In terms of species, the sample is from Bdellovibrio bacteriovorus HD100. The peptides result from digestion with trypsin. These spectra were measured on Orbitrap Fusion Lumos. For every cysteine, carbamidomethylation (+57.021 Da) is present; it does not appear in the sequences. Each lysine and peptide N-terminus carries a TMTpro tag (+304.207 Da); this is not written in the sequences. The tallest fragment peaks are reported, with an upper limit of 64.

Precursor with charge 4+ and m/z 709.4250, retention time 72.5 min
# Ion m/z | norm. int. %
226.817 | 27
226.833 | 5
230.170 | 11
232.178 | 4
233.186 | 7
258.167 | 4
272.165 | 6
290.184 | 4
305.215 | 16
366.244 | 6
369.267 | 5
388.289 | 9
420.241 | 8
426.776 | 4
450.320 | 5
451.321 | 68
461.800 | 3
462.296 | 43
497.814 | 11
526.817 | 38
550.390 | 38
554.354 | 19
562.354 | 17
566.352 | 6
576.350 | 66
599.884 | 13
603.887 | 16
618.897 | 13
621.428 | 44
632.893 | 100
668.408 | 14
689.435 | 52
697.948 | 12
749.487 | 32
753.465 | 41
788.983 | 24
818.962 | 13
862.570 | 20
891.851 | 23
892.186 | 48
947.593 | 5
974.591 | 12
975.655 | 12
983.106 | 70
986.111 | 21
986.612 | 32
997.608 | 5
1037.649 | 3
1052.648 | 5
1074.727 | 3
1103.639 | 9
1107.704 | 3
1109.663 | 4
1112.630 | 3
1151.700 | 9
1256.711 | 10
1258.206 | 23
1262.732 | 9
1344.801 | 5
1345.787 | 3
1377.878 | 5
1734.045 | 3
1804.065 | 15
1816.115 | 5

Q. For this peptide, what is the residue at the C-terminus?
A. Lysine (K).

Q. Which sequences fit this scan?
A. DKAALVEWDLKSDK (confidence 99%)

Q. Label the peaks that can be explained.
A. y1 at 451.321, b3++ at 462.296, b5++ at 554.354, b6++ at 603.887, tag ion at 305.215, b7++ at 668.408, y5++ at 599.884, b9++ at 818.962, b4++ at 497.814, b1 at 420.241, y2 at 566.352, b2++ at 426.776, b5 at 1107.704
Likely also present: KADEVLLQAVK (3+), giving y2 at 550.390, y3 at 621.428, y4 at 749.487, y5 at 862.570, y6 at 975.655, y7 at 1074.727